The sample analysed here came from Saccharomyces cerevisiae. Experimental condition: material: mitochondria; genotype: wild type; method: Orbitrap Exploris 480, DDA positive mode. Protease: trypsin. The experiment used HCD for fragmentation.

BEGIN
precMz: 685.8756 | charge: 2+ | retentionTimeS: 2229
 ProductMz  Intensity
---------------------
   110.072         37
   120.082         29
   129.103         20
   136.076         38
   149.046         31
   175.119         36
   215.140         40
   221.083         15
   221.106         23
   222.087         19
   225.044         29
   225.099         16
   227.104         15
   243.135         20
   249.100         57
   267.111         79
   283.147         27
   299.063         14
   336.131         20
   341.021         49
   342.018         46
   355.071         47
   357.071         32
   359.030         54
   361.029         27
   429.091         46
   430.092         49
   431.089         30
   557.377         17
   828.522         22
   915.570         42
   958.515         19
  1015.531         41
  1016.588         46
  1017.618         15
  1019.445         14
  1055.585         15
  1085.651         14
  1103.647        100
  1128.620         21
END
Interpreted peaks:
* 175.119 = y1
* 958.515 = y7
* 1015.531 = y8
* 1128.620 = y9
* 243.135 = b2
* 215.140 = a2
* 136.076 = Y immonium
Proposed sequence: ELLGYTEVYKR
Estimated probability: 80%
Alternative assignments: EHSTSTGIGLVLR selected as M+1 [15%]
Neutral mass: 1369.737 Da